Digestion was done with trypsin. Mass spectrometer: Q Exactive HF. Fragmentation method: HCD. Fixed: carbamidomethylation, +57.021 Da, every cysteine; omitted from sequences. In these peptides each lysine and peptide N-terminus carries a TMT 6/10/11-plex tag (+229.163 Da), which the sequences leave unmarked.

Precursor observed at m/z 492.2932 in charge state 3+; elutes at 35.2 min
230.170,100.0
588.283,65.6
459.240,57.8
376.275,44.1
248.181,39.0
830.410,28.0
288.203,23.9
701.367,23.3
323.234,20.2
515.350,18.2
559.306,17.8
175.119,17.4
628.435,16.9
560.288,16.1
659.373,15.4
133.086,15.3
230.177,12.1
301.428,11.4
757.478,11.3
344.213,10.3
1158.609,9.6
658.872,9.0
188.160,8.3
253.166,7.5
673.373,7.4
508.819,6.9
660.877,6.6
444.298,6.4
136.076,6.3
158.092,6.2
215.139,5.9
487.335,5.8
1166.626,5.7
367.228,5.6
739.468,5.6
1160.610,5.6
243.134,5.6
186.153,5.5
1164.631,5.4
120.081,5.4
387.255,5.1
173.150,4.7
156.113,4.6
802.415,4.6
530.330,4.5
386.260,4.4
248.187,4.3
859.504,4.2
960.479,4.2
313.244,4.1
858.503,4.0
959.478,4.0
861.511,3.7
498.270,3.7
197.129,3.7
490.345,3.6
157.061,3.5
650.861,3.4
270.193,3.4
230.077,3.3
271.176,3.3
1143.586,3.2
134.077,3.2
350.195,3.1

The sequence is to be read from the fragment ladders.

Precursor at m/z 492.2932 and 3+, hence neutral mass 1473.858 Da.

b series, read from the N-terminus, beginning at a proton (1.007):
b1 344.213: +343.206 = N with the terminal +229.16
b2 459.240: +115.027 = D
b3 588.283: +129.043 = E
b4 701.367: +113.084 = L/I
b5 830.410: +129.043 = E
Remaining mass between the last b ion and MH+ - H2O: 626.44 = a gap, not read here

Putting the steps together: NDELE[gap 626.44]. This is not a full sequence. Mass does not tell L from I, so L stands for either.

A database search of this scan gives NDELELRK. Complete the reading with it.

- LRK(tmt): calculated 626.443, observed 626.44
The peptide's calculated mass is 1473.856 Da.

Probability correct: 99%
Peak identities: 215.139 -> EL-CO internal | 230.170 -> intact tag | 243.134 -> EL internal | 270.193 -> LR internal | 323.234 -> y3++ | 344.213 -> b1 | 376.275 -> y1 | 444.298 -> y5++ | 459.240 -> b2 | 508.819 -> y6++ | 515.350 -> y2-NH3 | 560.288 -> a3 | 588.283 -> b3 | 628.435 -> y3-NH3 | 673.373 -> a4 | 701.367 -> b4 | 757.478 -> y4-NH3 | 802.415 -> a5 | 830.410 -> b5